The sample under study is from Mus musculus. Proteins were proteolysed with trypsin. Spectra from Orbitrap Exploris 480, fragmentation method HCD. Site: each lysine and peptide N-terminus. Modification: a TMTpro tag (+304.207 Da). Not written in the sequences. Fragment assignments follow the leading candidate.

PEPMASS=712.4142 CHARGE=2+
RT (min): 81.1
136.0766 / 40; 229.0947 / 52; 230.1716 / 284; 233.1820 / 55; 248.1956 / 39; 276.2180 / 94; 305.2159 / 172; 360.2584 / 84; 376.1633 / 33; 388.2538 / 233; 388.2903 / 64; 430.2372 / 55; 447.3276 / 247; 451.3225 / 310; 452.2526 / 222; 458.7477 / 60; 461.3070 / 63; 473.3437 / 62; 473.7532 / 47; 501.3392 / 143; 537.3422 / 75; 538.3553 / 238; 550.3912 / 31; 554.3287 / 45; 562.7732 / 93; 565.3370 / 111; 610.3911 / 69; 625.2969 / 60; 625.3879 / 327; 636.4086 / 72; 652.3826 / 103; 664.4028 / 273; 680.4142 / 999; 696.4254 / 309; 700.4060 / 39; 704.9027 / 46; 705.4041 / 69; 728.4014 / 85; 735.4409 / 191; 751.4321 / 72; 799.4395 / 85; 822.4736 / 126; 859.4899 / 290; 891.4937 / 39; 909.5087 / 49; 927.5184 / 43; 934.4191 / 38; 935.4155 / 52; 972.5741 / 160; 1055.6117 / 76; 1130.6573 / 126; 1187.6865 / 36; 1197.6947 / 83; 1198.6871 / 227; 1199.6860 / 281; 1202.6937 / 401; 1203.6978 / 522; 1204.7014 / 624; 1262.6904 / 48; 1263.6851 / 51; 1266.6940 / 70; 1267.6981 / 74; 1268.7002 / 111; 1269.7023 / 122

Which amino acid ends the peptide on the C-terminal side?
Lysine (K).

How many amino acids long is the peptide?
It has 7 residues.

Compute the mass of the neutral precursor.
Neutral mass = 2 × (m/z − 1.00728) = 1422.814 Da.

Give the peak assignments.
680.4142 -> p-CH4SO++, 625.3879 -> y3+, 451.3225 -> y1+, 696.4254 -> y4+, 859.4899 -> y5+, 664.4028 -> b3-CH4SO+, 538.3553 -> y2+, 452.2526 -> b1+, 735.4409 -> b4-CH4SO+, 305.2159 -> cleaved tag, 972.5741 -> y6+, 501.3392 -> b2-CH4SO+, 822.4736 -> b5-CH4SO+, 565.3370 -> b2+, 799.4395 -> b4+, 728.4014 -> b3+, 537.3422 -> a2+, 909.5087 -> b6-CH4SO+, 136.0766 -> imm Y, 700.4060 -> a3+

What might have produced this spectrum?
M(ox)IYASSK - 99%

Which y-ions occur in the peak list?
y1, y2, y3, y4, y5 and y6.

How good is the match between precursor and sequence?
The deviation from the calculated m/z of 712.4092 is +7.1 ppm.